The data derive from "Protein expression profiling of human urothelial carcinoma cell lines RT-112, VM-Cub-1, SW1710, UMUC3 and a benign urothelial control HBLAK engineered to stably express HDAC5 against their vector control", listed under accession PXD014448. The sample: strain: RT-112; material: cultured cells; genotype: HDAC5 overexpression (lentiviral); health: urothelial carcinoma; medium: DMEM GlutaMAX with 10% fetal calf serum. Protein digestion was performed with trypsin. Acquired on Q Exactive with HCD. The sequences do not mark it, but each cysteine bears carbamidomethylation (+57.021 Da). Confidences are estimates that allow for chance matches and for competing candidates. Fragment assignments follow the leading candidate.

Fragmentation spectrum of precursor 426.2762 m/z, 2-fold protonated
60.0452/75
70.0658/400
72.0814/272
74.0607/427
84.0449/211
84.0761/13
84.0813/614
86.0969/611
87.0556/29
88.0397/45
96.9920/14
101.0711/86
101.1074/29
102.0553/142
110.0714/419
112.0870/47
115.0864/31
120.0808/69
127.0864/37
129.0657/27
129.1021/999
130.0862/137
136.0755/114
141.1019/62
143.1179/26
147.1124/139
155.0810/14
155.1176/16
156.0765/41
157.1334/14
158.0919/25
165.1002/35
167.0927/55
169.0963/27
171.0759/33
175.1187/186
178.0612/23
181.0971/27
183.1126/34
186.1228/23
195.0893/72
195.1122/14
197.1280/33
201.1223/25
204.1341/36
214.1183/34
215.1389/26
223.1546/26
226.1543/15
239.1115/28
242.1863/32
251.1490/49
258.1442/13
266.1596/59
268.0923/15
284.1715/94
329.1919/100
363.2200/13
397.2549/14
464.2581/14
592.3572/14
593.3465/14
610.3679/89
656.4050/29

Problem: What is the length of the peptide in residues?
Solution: It has 7 residues.

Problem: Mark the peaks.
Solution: 147.1124 y1 +K, 284.1715 y2 +H, 397.2549 y3 +I, 610.3679 y5 +NV, 242.1863 b2 +LK, 129.1021 y1-H2O, 130.0862 y1-NH3, 266.1596 y2-H2O, 593.3465 y5-NH3, 464.2581 int NVIH, 72.0814 V immonium, 84.0813 K-NH3 immonium, 86.0969 L/I immonium, 87.0556 N immonium, 101.1074 K immonium, 110.0714 H immonium

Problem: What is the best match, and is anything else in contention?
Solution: LKNVIHK
Confidence in the match: 0.90

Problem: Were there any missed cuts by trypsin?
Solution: The count is 1, after K2.